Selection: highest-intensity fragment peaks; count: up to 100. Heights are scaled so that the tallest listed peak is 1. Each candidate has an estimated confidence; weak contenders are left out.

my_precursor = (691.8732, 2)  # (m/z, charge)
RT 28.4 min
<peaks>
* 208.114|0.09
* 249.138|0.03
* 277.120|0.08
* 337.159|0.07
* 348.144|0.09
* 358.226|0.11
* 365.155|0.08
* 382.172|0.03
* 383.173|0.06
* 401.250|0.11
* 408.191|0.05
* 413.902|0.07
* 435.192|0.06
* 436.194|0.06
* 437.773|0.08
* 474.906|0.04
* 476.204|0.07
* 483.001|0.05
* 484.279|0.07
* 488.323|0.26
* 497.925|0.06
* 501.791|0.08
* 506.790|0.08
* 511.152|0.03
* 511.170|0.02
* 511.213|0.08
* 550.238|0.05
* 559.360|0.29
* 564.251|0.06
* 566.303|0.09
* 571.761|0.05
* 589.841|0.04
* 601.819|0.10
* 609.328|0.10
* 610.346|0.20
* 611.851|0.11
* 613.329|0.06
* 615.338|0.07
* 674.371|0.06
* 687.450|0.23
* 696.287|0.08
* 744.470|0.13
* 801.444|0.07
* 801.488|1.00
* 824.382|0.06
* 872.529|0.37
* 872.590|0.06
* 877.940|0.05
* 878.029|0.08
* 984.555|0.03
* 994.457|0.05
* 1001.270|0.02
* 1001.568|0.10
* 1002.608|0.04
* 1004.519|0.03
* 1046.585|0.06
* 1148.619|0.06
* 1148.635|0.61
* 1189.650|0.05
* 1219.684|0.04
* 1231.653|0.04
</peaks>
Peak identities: b3 at 382.172 | y8²⁺ at 401.250 | y4 at 488.323 | b4 at 511.213 | y5 at 559.360 | b5-H2O at 564.251 | y11-NH3²⁺ at 566.303 | y12-NH3²⁺ at 601.819 | y12²⁺ at 610.346 | y6 at 687.450 | b7 at 696.287 | y7 at 744.470 | y8 at 801.488 | b8 at 824.382 | y9 at 872.529 | y10-NH3 at 984.555 | y10 at 1001.568 | y11 at 1148.635 | y12 at 1219.684
Putative peptide: YAFEAGGKAVTLR, probability 0.99
Molecular formula: C63H99N17O18; Calculated mass: 1381.7354 Da; Mass error: -2.6 ppm; Share of listed intensity explained: 60%; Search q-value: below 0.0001; Protein match: TonB-dependent receptor (CCNA_03023, A0A0H3CAJ6); Protein positions: 669-681

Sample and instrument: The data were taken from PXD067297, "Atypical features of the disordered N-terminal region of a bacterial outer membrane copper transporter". Species of origin: Caulobacter vibrioides NA1000. Experimental condition: strain: NA1000; medium: PYE. Protease used: trypsin. Instrument of acquisition: timsTOF Pro.